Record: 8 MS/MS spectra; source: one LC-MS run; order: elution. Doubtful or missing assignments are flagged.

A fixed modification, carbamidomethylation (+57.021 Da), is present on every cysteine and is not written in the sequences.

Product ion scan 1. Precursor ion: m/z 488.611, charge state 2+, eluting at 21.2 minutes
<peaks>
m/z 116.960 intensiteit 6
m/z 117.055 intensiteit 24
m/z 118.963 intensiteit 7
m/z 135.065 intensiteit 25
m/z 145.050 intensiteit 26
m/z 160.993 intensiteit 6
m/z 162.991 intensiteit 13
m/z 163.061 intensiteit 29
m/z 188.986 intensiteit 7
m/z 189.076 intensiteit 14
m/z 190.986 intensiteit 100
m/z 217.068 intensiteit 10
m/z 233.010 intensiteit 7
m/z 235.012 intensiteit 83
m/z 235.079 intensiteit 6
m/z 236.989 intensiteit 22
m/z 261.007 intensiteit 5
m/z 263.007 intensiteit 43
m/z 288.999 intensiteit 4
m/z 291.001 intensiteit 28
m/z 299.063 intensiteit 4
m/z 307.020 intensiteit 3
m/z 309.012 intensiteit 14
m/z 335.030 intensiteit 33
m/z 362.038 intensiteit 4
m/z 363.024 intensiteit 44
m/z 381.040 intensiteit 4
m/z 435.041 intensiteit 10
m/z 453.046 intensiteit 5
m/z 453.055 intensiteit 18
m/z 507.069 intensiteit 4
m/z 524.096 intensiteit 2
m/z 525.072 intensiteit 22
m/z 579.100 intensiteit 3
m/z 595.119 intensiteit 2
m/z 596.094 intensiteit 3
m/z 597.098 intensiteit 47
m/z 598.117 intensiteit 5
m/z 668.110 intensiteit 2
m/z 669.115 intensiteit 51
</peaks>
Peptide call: none found

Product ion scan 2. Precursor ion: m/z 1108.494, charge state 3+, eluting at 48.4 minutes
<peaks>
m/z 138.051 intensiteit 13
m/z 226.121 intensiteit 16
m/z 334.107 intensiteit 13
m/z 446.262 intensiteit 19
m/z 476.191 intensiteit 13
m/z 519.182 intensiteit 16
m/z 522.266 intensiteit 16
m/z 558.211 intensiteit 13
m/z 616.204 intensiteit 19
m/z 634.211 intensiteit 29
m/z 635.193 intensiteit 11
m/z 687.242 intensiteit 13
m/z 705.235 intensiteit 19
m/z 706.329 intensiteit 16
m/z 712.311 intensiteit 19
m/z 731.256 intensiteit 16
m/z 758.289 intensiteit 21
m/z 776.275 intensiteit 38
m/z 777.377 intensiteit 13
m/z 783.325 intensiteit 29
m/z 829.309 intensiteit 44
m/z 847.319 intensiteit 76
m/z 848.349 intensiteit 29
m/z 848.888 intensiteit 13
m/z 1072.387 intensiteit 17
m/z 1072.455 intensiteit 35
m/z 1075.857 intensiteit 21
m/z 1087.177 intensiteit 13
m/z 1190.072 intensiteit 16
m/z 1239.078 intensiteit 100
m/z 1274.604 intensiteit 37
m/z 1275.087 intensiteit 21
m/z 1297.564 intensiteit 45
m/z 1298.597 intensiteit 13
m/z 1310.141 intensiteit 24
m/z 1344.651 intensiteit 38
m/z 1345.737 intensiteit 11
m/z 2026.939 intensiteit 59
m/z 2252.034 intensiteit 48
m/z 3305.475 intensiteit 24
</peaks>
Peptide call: AM(+15.99)DGQDAAAPQPGAPPHPSSPLT(+79.97)QQAMELEGK [50%]; AM(+15.99)DGQDAAAPQPGAPPHPSS(+79.97)PLTQQAMELEGK [25%]; AM(+15.99)DGQDAAAPQPGAPPHPS(+79.97)SPLTQQAMELEGK [10%]
Peaks accounted for (first sequence): [(226.121, "int PQ"), (334.107, "b3"), (446.262, "y4"), (519.182, "b5"), (616.204, "b6-18"), (634.211, "b6"), (687.242, "b7-18"), (758.289, "b8-18"), (776.275, "b8"), (777.377, "y7"), (783.325, "b9-64"), (829.309, "b9-18"), (847.319, "b9"), (1072.455, "b11"), (1075.857, "precursor-98^3"), (1190.072, "y23-98^2"), (1239.078, "y23^2"), (1274.604, "y24^2"), (1297.564, "b14"), (1310.141, "y25^2"), (2026.939, "y18"), (2252.034, "y21")]

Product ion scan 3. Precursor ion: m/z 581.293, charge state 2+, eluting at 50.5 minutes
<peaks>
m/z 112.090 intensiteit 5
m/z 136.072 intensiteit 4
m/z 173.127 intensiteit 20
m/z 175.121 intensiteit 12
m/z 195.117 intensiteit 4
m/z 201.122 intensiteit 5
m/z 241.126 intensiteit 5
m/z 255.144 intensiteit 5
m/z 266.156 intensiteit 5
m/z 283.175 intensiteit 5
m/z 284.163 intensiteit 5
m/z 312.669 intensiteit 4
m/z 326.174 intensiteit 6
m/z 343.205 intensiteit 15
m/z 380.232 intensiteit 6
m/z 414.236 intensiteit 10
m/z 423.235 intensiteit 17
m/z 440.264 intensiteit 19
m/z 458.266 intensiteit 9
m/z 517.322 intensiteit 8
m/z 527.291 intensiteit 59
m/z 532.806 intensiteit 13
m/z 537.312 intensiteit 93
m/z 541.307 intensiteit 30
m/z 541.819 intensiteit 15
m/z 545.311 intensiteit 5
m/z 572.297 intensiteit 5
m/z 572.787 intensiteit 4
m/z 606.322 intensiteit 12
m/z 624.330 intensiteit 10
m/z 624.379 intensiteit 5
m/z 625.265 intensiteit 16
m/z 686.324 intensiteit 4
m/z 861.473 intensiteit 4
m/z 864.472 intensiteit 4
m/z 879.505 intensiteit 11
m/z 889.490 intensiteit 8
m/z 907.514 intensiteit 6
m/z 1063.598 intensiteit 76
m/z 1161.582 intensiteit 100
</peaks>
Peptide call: SITRS(+79.97)PPPAR [99%]
Elemental formula: C46H81N16O17P; Order taken from the database: S1-I2, T3-R4, P8-A9
Peaks accounted for: [(173.127, "a2"), (175.121, "y1"), (201.122, "b2"), (284.163, "b3-18"), (312.669, "b6-98^2"), (326.174, "y3-17"), (343.205, "y3"), (423.235, "y4-17"), (440.264, "y4"), (458.266, "b4"), (527.291, "b5-98"), (537.312, "y5"), (572.297, "precursor-18^2"), (572.787, "precursor-17^2"), (606.322, "y6-98"), (624.330, "b6-98"), (625.265, "b5"), (889.490, "b9-98")]

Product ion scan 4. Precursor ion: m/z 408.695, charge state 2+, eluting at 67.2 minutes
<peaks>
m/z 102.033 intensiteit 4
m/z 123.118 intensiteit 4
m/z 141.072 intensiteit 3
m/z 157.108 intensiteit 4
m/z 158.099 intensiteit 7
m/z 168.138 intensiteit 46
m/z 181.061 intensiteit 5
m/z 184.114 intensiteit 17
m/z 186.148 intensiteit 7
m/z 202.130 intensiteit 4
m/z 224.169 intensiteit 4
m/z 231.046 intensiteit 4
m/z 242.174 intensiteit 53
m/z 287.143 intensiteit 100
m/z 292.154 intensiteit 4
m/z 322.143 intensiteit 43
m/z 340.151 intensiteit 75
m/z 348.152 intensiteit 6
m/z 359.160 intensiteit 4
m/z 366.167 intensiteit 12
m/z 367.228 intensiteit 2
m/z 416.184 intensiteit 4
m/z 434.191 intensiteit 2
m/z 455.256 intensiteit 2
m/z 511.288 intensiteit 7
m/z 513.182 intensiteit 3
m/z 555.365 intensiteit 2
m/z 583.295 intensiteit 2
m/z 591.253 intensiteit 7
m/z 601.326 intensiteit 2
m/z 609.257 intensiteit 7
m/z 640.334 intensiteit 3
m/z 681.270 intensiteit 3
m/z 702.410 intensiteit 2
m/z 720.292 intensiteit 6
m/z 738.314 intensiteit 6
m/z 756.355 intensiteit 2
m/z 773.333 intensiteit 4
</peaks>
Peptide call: unknown

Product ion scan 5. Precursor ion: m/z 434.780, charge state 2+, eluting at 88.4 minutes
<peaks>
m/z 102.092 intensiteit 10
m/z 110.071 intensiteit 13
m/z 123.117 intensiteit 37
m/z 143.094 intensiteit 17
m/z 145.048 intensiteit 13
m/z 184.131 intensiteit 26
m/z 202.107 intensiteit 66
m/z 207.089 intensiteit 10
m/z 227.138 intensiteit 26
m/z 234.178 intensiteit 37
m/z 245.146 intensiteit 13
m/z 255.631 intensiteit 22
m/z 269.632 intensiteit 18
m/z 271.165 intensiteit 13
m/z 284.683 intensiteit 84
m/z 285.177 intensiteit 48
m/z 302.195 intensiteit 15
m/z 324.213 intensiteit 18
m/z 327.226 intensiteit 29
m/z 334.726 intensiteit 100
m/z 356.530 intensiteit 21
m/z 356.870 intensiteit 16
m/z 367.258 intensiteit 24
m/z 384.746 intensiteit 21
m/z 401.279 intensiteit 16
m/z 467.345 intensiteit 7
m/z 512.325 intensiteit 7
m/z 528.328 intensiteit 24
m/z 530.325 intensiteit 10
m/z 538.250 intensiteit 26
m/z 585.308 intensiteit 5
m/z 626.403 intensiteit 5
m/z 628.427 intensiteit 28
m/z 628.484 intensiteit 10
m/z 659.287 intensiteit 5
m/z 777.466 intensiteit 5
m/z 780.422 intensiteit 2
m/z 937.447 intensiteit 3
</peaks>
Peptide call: none found

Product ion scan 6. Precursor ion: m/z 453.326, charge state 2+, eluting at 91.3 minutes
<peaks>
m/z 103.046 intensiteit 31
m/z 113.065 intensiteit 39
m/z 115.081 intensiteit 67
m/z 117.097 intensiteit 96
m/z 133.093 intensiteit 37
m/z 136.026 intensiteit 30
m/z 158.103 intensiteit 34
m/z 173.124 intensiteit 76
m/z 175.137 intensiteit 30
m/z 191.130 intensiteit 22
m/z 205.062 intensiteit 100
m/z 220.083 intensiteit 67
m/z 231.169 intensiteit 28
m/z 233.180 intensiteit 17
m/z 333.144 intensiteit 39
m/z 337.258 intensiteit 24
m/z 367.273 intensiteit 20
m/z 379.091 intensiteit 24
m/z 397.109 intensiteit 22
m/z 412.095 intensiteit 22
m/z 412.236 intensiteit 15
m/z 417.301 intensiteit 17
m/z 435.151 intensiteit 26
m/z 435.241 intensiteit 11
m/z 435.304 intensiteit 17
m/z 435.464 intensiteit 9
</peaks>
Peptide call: no peptide assigned

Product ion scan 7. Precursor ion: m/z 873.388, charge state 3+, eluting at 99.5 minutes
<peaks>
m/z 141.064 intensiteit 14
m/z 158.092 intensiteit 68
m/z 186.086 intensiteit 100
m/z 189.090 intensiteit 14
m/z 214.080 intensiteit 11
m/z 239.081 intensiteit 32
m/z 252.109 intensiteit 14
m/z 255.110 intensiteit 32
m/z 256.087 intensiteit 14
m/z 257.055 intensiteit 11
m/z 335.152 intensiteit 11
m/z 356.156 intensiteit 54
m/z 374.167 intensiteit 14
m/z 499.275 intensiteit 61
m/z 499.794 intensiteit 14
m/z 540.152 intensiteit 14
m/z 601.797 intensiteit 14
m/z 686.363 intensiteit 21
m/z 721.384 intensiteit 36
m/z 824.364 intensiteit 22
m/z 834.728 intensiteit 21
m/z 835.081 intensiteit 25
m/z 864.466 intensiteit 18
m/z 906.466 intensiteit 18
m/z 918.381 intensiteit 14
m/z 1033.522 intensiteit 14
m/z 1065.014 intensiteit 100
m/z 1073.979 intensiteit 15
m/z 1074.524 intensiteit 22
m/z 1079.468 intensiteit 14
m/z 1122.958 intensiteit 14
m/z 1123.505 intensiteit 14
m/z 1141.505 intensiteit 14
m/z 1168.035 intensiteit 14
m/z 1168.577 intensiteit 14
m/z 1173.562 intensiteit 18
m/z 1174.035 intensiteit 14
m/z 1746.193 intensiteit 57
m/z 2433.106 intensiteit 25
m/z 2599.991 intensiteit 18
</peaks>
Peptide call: NASTSSDM(+15.99)S(+79.97)SLASQGTPSNSAPLRR [20%]; NASTSSDM(+15.99)SS(+79.97)LASQGTPSNSAPLRR [15%]; NASTSS(+79.97)DM(+15.99)SSLASQGTPSNSAPLRR [10%]; NASTSSDM(+15.99)SSLASQGT(+79.97)PSNSAPLRR [5%]; other [50%]
Peaks accounted for (first sequence): [(158.092, "a2"), (186.086, "b2"), (255.110, "b3-18"), (356.156, "b4-18"), (374.167, "b4"), (499.275, "y9^2"), (721.384, "y14^2"), (1079.468, "y20^2"), (1168.035, "y23-98^2"), (2433.106, "y23")]

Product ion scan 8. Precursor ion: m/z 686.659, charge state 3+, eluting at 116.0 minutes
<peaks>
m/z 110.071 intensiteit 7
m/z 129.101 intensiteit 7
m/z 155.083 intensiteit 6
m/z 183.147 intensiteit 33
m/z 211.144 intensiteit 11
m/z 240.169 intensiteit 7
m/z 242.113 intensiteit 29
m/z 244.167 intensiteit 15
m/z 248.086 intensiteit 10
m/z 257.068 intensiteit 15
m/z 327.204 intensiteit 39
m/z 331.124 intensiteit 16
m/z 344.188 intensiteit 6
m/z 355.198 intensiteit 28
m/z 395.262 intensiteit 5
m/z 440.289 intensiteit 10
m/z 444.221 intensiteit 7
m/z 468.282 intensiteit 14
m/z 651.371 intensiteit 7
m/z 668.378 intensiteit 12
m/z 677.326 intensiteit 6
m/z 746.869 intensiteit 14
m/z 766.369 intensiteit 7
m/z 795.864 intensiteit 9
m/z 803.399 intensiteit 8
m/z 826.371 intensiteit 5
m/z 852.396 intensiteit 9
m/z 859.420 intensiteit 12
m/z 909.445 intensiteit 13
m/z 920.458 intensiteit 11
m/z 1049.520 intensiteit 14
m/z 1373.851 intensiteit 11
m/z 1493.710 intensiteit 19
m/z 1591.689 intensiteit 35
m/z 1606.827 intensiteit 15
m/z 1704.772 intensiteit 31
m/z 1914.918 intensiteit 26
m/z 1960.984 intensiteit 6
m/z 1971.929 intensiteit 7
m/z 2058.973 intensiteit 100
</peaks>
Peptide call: SGPIISQDIEHDARQS(+79.97)PK [90%]
Elemental formula: C83H137N26O33P; Order taken from the database: S1-P3, S6-D12, A13-S16, P17-K18
Peaks accounted for: [(110.071, "H immonium"), (129.101, "y1-18"), (242.113, "b3"), (244.167, "y2"), (327.204, "a4"), (331.124, "int SQD"), (355.198, "b4"), (440.289, "a5"), (468.282, "b5"), (668.378, "y6-98"), (677.326, "y5-18"), (746.869, "y13-98^2"), (766.369, "y6"), (795.864, "y13^2"), (803.399, "y14-98^2"), (852.396, "y14^2"), (920.458, "y8-98"), (1049.520, "y9-98")]

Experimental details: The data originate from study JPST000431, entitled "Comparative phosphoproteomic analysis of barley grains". The study asks how abscisic acid signalling through protein phosphorylation changes during after-ripening, when barley seed dormancy is lost. Phosphoproteomes of embryos from barley grains were compared. Proteins were digested with trypsin. Acquired on TripleTOF 5600.